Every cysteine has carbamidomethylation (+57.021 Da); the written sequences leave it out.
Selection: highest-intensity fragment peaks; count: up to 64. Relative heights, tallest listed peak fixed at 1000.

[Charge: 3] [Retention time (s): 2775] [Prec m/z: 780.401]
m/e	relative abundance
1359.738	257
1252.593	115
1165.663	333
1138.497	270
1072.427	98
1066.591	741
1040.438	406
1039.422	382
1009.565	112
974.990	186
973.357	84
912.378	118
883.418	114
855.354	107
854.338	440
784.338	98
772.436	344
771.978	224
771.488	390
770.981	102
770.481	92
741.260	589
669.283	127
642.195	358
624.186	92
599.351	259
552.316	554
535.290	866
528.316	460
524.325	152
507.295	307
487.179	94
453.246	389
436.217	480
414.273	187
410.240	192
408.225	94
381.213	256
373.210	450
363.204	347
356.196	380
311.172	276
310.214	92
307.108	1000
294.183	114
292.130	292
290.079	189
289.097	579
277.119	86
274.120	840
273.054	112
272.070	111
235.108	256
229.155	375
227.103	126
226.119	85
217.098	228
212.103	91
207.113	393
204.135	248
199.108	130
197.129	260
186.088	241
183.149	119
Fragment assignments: y_2 204.135, y_4 414.273, y_6 528.316, y_7 599.351, y_11 1009.565, y_12 1066.591, y_13 1165.663, y_15 1359.738, y_21^2 974.990, b_2 235.108, b_3 292.130, b_2-H2O 217.098, b_3-H2O 274.120, a_2 207.113, AGG internal 186.088, GGP internal 212.103, GAC internal 289.097
Ranking:
1. FSGVSTGACIGHVGPEALAGGPIGK, high, 90%
Mods: only the fixed ones
Theoretical neutral mass: 2338.1740 Da
Matched intensity: 32%
Backbone bonds with an ion: 11 of 24
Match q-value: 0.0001
Neutral mass: 2338.181 Da
Stretches of unproven order: F1-S2, S5-I10, G11-H12, P15-L18, P22-I23, G24-K25

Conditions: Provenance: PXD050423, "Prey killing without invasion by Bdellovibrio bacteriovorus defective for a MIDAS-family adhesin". Experimental condition: organism: Escherichia coli prey with Bdellovibrio bacteriovorus predator; strain: B. bacteriovorus HD100 Δbd0875 on E. coli S17-1; material: empty bdelloplasts enriched by Percoll gradient; genotype: predator deletion of bd0875 (MIDAS adhesin). Proteolysis was carried out with trypsin. Acquired on Q Exactive with HCD.